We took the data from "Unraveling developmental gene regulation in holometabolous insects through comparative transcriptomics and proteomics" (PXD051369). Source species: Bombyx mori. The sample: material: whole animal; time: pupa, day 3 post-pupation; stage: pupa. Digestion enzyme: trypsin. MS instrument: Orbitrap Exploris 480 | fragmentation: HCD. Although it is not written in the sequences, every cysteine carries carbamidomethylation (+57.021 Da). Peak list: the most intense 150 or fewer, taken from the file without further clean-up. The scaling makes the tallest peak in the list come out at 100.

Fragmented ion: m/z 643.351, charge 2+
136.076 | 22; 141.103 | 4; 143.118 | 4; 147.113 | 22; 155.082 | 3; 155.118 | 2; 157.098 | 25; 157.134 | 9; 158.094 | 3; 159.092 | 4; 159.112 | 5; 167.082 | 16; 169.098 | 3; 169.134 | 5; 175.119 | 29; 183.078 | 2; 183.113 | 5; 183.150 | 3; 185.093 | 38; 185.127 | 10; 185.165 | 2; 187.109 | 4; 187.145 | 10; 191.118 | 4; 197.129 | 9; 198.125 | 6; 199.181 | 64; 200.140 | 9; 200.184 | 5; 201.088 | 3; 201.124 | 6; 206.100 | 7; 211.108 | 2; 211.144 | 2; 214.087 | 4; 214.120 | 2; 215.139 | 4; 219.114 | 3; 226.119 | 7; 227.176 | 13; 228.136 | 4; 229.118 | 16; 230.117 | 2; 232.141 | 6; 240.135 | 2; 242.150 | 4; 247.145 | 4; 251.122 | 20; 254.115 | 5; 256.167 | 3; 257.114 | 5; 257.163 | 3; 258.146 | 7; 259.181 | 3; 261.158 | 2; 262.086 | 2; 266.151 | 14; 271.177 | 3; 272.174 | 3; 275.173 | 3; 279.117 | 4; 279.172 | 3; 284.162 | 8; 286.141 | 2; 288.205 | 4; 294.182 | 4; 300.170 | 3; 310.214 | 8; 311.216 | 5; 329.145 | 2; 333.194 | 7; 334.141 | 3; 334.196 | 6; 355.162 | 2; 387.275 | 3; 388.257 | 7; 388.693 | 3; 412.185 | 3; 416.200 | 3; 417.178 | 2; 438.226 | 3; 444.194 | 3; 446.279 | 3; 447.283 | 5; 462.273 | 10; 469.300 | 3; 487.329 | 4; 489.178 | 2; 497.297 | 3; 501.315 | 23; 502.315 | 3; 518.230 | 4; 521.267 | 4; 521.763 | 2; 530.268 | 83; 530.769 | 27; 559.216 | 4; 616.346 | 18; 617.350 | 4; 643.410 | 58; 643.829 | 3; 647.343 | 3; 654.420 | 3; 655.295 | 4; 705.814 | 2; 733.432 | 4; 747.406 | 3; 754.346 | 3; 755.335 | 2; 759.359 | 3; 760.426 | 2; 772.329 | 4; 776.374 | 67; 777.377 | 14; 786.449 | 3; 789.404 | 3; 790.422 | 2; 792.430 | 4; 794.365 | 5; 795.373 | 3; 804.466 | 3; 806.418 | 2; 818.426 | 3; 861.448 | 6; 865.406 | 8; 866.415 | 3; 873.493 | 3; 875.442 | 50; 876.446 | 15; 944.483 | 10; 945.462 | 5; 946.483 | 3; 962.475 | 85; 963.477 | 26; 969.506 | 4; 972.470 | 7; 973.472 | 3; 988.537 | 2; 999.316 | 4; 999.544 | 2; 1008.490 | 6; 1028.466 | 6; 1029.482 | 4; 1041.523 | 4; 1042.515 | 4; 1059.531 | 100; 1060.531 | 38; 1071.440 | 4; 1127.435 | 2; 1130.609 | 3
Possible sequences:
1. LIPSVCDNVIR, confident, 99%
Modified residues: only the fixed ones; Elemental formula: C55H96N16O17S; Theoretical neutral mass: 1284.6860 Da; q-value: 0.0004; Organism: Bombyx mori; Observed mass: 1284.687 Da; Order not shown by the fragments: none
Fragment matches:
157.10,int. PS-CO
158.09,y1-NH3
159.11,int. SV-CO
167.08,int. PS-H2O
169.10,int. SV-H2O
175.12,y1
183.15,int. IP-CO
185.09,int. PS
187.11,int. SV
199.18,a2
200.18,a2 M+1
211.14,int. IP
214.12,int. NV
227.18,b2
266.15,int. PSV-H2O
271.18,y2-NH3
284.16,int. PSV
288.21,y2
329.15,int. DNV
387.28,y3
388.69,y6^2
438.23,y7^2
444.19,int. PSVC
489.18,int. VCDN
501.32,y4
502.32,y4 M+1
521.27,y9-H2O^2
530.27,y9^2
530.77,y9^2 M+1
559.22,int. PSVCD
616.35,y5
617.35,y5 M+1
776.37,y6
777.38,y6 M+1
875.44,y7
876.45,y7 M+1
962.48,y8
963.48,y8 M+1
1041.52,y9-H2O
1059.53,y9
1060.53,y9 M+1
Likely interfering peptide: MFM[Oxidation]NMEVLQK, 2+, precursor 643.80. Ions: y1 147.11, y2 275.17, b2 279.12, y3 388.26, y4 487.33, y6 747.41, y7 861.45, y8 1008.49